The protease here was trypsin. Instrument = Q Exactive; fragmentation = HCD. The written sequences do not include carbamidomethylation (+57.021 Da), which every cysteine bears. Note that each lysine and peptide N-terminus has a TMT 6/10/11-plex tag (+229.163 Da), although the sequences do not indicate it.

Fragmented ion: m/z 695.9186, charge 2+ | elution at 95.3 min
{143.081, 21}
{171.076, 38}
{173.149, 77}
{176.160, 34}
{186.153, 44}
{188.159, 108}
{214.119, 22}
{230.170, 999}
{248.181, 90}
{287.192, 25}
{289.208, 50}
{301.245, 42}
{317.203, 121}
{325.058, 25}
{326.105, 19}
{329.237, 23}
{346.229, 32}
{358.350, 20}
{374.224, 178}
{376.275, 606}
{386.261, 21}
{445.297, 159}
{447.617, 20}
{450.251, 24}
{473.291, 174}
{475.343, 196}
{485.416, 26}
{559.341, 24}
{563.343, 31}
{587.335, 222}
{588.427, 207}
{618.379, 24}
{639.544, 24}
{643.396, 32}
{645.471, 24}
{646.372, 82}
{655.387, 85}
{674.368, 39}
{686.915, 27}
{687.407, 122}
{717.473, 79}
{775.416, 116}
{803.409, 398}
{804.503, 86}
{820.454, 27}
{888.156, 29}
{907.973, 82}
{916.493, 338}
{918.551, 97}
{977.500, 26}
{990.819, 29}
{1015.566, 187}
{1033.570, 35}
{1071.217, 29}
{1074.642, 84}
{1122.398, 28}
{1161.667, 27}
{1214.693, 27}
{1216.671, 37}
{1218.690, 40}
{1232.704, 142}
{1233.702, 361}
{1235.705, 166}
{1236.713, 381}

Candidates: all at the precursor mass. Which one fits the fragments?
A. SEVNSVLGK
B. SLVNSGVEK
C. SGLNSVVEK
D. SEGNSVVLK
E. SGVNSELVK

E
Tally of matched b and y ions: 5 for A, 5 for B, 5 for C, 7 for D and 15 for E.

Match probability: 99%
Annotated peaks: internal-VN (214.119), tag ion (230.170), a1+ (289.208), b1+ (317.203), a2+ (346.229), b2+ (374.224), y1+ (376.275), a3+ (445.297), b3+ (473.291), y2+ (475.343), a4+ (559.341), b4+ (587.335), y3+ (588.427), a5+ (646.372), b5+ (674.368), precursor-H2O++ (686.915), precursor-NH3++ (687.407), y4+ (717.473), a6+ (775.416), b6+ (803.409), y5+ (804.503), b7+ (916.493), y6+ (918.551), b8+ (1015.566), y8+ (1074.642)